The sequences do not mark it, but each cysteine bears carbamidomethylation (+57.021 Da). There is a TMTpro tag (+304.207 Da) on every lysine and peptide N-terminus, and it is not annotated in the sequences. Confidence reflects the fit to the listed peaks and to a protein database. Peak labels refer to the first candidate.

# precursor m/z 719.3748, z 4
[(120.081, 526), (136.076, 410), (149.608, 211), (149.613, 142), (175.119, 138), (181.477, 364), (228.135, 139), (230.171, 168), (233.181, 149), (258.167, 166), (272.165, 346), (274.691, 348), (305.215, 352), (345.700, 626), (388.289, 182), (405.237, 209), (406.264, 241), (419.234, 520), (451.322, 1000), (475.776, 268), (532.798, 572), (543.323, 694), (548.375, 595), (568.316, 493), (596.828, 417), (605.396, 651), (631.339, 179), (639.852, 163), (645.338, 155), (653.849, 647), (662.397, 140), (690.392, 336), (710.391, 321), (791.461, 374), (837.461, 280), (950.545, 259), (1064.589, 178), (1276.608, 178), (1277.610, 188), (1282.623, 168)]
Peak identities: 451.322 = y1 +K; 548.375 = y2 +P; 274.691 = y2(2+); 605.396 = y3 +G; 791.461 = y5 +GE; 406.264 = b1 +T; 543.323 = b2 +H; 272.165 = b2(2+); 690.392 = b3 +F; 345.700 = b3(2+); 837.461 = b4 +F; 419.234 = b4(2+); 950.545 = b5 +L; 475.776 = b5(2+); 1064.589 = b6 +N; 532.798 = b6(2+); 568.316 = b7(2+) +A; 596.828 = b8(2+) +G; 653.849 = b9(2+) +N; 710.391 = b10(2+) +L; 645.338 = b9-NH3(2+); 662.397 = a3; 228.135 = internal LN; 120.081 = immonium F; 136.076 = immonium Y; 305.215 = whole tag
Candidate peptides:
1. THFFLNAGNLCNLNYGEGPK, probability 0.99
Chemical formula: C117[13C]14H198N30[15N]4O36S; Error: -2.7 ppm; Matched intensity: 81%; Bond coverage: 14 of 19; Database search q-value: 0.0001; Observed mass: 2873.470 Da; Stretches of unproven order: C11-Y15, G16-E17

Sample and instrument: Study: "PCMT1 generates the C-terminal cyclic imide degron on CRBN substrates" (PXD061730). Species in the dataset: Homo sapiens and Mus musculus. Experimental condition: run type: fraction series; material: hippocampus; tmt channels: wild type and Crbn knockout mice (4 each); fraction: 7. Cleaved with trypsin. The mass spectrometer used was Orbitrap Eclipse, with HCD as the fragmentation method.